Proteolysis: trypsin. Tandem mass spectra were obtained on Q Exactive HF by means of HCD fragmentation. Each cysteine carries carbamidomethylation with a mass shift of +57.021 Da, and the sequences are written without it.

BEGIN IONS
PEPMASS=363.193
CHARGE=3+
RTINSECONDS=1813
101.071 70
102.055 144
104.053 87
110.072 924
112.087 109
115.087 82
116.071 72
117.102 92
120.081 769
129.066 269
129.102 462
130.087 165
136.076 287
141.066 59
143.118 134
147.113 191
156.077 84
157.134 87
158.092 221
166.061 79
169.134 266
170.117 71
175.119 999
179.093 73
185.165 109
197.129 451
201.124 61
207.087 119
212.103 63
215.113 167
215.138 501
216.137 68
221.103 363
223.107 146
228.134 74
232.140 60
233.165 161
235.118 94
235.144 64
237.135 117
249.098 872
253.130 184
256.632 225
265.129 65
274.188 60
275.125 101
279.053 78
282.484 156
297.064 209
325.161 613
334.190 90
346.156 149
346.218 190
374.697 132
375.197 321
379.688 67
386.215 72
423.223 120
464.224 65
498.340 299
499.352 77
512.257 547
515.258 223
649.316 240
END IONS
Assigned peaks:
mz,ion
175.119,y1
375.197,y3
512.257,y4
256.632,y4^2
649.316,y5
325.161,y5^2
374.697,y6^2
423.223,y7^2
282.484,y7^3
158.092,y1-NH3
102.055,a1
215.138,a2
334.190,int. PVH
110.072,imm. H
112.087,imm. R-NH3
Peptide call: EIPVHHAER (confidence 99%)
Elemental formula: C47H74N16O14
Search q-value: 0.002
Neutral mass: 1086.557 Da
Peptide ends: one end was not made by the enzyme